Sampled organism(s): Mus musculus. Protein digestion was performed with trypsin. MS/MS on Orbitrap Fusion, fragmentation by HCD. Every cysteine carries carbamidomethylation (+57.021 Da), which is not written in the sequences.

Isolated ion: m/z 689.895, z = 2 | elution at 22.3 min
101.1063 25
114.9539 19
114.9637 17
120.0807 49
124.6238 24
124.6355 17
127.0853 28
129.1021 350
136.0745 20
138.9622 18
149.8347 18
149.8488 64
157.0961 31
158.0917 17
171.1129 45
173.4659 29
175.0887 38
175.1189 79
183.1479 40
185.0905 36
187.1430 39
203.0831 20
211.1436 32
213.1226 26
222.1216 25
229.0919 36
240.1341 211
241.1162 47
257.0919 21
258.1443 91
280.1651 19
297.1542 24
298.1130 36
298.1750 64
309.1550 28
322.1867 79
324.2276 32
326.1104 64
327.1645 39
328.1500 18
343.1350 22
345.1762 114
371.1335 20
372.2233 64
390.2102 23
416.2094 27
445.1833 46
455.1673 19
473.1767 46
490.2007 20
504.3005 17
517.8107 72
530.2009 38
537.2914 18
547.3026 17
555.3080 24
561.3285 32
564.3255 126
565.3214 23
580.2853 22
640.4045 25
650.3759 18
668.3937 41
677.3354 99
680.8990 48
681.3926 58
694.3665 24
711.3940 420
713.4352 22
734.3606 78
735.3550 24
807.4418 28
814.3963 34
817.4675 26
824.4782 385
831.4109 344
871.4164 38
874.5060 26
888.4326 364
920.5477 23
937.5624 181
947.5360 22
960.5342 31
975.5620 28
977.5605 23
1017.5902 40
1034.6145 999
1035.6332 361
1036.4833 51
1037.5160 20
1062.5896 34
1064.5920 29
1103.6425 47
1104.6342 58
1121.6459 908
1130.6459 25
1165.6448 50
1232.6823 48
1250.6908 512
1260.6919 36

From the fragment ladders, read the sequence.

Precursor at m/z 689.895 and 2+, hence neutral mass 1377.775 Da.

y series, read from the C-terminus, beginning at water plus a proton (19.018):
y1 175.1189: +156.1011 = R
y2 322.1867: +147.0678 = F
y 564.3255: +242.1388 = a gap, perhaps E + L/I, or K + N
y 711.3940: +147.0685 = F
y 824.4782: +113.0842 = L/I
y 937.5624: +113.0842 = L/I
y 1034.6145: +97.0521 = P
y 1121.6459: +87.0314 = S
y 1250.6908: +129.0449 = E
Final y -> MH+: 128.09 = K

b ions in order from the N-terminus, measured from a proton (1.007):
b2 258.1443: +257.1370 = a gap, perhaps E + K, or R + T
b3 345.1762: +87.0319 = S
b5 555.3080: +210.1318 = a gap, perhaps L/I + P
b6 668.3937: +113.0857 = L/I

The steps fix KESPLLF[242.1388]FR, where a mass stands for residues that they leave open. L = Leu or Ile.

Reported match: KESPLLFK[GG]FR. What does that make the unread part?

242.1388 = K[GG] (calculated 242.138)
Total: 1377.777 Da calculated, 1377.775 Da from the precursor.

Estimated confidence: confident
Assigned peaks:
101.1063	a1
120.0807	F immonium
157.0961	int SP-CO
158.0917	y1-NH3
175.1189	y1
183.1479	int PL-CO
185.0905	int SP
211.1436	int PL
240.1341	b2-H2O
241.1162	b2-NH3
258.1443	b2
280.1651	int SPL-H2O
298.1750	int SPL
322.1867	y2
324.2276	int PLL
327.1645	b3-H2O
328.1500	b3-NH3
345.1762	b3
390.2102	int FK[GG]
517.8107	y7^2
547.3026	y3-NH3
555.3080	b5
561.3285	y8^2
564.3255	y3
640.4045	a6
668.3937	b6
694.3665	y4-NH3
711.3940	y4
713.4352	int PLLFK[GG]
824.4782	y5
937.5624	y6
1017.5902	y7-NH3
1034.6145	y7
1103.6425	y8-H2O
1121.6459	y8
1232.6823	y9-H2O
1250.6908	y9
Looks chimeric with: GGGGNFGPGPGSNFR, charge 2, m/z 689.32; its peaks: b4 229.0919, b5 343.1350, b6 490.2007, y5 580.2853, y6 677.3354, y7 734.3606, y8 831.4109, y9 888.4326